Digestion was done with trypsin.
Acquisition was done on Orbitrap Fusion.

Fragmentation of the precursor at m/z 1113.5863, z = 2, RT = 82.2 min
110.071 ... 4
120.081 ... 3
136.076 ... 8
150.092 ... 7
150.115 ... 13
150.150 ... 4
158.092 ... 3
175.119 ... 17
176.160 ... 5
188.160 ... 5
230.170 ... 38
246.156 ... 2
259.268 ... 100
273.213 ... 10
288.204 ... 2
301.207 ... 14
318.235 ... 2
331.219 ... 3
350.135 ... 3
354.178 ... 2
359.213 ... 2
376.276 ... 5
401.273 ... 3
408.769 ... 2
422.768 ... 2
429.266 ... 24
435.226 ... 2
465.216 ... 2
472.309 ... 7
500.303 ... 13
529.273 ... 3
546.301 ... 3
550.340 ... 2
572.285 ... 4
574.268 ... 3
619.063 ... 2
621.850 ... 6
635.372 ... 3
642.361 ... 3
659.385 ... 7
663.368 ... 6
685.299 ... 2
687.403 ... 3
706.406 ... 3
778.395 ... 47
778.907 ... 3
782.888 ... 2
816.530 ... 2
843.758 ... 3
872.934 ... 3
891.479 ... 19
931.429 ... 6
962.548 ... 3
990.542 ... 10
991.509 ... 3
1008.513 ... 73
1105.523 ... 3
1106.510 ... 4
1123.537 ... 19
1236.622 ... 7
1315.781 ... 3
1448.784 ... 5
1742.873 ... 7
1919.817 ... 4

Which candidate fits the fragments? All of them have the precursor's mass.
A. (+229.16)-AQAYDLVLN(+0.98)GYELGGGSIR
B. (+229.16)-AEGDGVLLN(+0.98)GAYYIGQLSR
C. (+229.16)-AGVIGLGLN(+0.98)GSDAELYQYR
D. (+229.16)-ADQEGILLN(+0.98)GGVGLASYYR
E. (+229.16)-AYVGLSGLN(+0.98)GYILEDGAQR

A
Number of matched b and y ions: 15 for A, 2 for B, 2 for C, 2 for D and 2 for E.

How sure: very strong
Fragment assignments:
* 175.119 = y1
* 288.204 = y2
* 546.301 = y6
* 659.385 = y7
* 1008.513 = y10
* 1123.537 = y11
* 1236.622 = y12
* 1448.784 = y14
* 301.207 = b1
* 429.266 = b2
* 500.303 = b3
* 663.368 = b4
* 778.395 = b5
* 891.479 = b6
* 990.542 = b7
* 158.092 = y1-NH3
* 529.273 = y6-NH3
* 642.361 = y7-NH3
* 1105.523 = y11-H2O
* 1106.510 = y11-NH3
* 273.213 = a1
* 401.273 = a2
* 472.309 = a3
* 635.372 = a4
* 962.548 = a7
* 350.135 = int. AYD
* 136.076 = imm(Y)
* 230.170 = tag ion